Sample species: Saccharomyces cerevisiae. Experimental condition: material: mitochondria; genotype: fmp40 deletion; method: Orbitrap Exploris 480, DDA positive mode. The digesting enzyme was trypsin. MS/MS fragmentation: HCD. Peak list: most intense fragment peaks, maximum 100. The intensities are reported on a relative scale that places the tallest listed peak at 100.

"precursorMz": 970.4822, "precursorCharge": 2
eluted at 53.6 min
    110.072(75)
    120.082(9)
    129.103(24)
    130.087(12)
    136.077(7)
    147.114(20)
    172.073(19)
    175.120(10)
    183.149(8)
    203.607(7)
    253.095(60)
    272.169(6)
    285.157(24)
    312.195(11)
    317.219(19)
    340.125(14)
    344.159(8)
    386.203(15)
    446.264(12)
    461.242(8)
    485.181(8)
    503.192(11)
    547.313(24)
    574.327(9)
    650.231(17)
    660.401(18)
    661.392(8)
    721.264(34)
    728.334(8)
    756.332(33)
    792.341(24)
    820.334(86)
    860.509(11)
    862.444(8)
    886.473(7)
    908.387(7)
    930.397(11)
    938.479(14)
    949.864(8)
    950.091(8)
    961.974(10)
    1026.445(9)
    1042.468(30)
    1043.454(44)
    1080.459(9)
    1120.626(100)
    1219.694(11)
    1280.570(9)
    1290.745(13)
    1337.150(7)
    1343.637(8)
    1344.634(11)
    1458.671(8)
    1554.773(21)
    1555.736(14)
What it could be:
1. HDSYM[Oxidation]AVPYTVITEGIK - confident, 99%
Modified residues: oxidation on M5
Elemental formula: C87H134N20O28S
Backbone bonds with an ion: 12 of 16
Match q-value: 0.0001
Protein: 5-demethoxyubiquinone hydroxylase, mitochondrial (CAT5, P41735)
Species: Saccharomyces cerevisiae
Observed mass: 1938.950 Da
Residues the ladder does not order: H1-D2, P8-Y9, T10-V11, G15-I16
Peak annotations: y10+ 1120.63; b7+ 820.33; H immonium 110.07; b2+ 253.10; b6+ 721.26; b7-CH4SO+ 756.33; y5+ 547.31; y1-H2O+ 129.10; a7+ 792.34; y1+ 147.11; y3+ 317.22; y6+ 660.40; b5+ 650.23; p-CH4SO++ 938.48; b3+ 340.13; y12+ 1290.75; y4+ 446.26; y1-NH3+ 130.09; b4+ 503.19; y11+ 1219.69; y8+ 860.51; p-NH3++ 961.97; b9+ 1080.46; b11+ 1280.57; internal-PYTVI 574.33; b4-H2O+ 485.18; internal-VPYT 461.24; Y immonium 136.08